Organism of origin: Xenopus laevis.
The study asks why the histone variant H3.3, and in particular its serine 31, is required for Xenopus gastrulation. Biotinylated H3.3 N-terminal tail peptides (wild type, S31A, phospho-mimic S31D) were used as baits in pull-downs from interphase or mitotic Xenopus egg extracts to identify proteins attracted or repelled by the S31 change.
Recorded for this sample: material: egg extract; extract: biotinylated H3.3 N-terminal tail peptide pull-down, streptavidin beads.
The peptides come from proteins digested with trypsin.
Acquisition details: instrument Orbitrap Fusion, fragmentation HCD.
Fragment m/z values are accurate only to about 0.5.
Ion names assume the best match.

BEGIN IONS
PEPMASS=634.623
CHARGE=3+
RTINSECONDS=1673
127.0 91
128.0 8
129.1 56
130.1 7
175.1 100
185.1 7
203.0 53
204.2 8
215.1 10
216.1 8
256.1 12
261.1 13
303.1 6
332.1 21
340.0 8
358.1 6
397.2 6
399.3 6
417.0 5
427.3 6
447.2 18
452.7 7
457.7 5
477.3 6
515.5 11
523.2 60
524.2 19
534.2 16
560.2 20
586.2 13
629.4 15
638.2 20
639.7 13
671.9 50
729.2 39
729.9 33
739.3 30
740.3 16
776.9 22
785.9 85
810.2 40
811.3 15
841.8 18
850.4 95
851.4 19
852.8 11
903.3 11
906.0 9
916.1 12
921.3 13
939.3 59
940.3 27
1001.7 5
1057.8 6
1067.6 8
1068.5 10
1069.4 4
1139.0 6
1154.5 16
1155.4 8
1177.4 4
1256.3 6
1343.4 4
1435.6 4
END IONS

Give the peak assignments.
175.1 is y1 | 185.1 is b2-H2O | 203.0 is b2 | 303.1 is y2 | 332.1 is b3 | 523.2 is y4 | 524.2 is y4 isotope | 534.2 is y9++ | 560.2 is b5 | 638.2 is y5 | 671.9 is y12++ | 729.2 is y13++ | 739.3 is y6 | 740.3 is y6 isotope | 776.9 is y14-H2O++ | 785.9 is y14++ | 810.2 is y7 | 811.3 is y7 isotope | 841.8 is y15-NH3++ or y15-H2O++ | 850.4 is y15++ | 916.1 is y16++ | 921.3 is y8-H2O | 939.3 is y8 | 940.3 is y8 isotope | 1067.6 is y9 | 1154.5 is y10 | 1155.4 is y10 isotope

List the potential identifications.
AMELDSTSKEATDGYQR
Confidence: 99%